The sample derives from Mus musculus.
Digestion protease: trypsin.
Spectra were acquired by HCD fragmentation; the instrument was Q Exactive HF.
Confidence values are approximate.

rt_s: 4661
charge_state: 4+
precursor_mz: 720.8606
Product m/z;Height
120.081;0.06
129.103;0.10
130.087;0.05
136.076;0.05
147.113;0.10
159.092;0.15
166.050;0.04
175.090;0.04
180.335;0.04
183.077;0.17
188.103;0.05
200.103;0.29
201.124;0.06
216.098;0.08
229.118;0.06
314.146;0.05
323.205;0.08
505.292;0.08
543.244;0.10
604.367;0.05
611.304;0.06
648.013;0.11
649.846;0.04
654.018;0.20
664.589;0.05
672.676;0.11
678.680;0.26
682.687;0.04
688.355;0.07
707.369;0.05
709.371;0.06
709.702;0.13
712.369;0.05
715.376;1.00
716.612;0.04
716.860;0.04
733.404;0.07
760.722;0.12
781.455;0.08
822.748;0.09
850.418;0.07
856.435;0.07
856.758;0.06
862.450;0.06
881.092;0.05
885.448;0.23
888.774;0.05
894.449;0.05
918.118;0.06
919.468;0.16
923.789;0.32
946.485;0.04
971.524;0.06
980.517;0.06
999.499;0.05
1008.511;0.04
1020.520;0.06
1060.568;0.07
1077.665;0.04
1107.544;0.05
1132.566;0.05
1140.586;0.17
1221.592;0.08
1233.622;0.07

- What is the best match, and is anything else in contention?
  1. AQNTWGCGSSLRTALINSTGEEVAMRK, 99%

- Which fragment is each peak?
  y(1) (147.113); y(4) (505.292); y(5) (604.367); y(6) (733.404); y(7) (862.450); y(8) (919.468); y(9) (1020.520); y(10) (1107.544); y(11) (1221.592); y(11)++ (611.304); y(20)++ (1060.568); y(20)+++ (707.369); y(22)++ (1140.586); y(22)+++ (760.722); y(23)++ (1233.622); y(23)+++ (822.748); y(24)+++ (856.435); y(25)+++ (894.449); b(2) (200.103); b(3) (314.146); y(1)-H2O (129.103); y(1)-NH3 (130.087); y(13)-H2O++ (715.376); b(2)-NH3 (183.077); prec-NH3++++ (716.612); int(NT-CO) (188.103); int(SL) (201.124); int(NT) (216.098); int(EV) (229.118); immonium W (159.092); prec-NH3++++ isotope (716.860)

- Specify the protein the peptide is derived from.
  Prelamin-A/C (Lmna, P48678), residues 516 to 542.

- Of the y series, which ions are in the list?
  y1, y4, y5, y6, y7, y8, y9, y10, y11, y20, y22, y23, y24 and y25.

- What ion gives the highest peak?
  Peak m/z 715.376 -> y(13)-H2O++: the last 13 residues (LINSTGEEVAMRK), charge 2+ after loss of water.

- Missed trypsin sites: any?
  Total missed: 2 (after R12 and R26).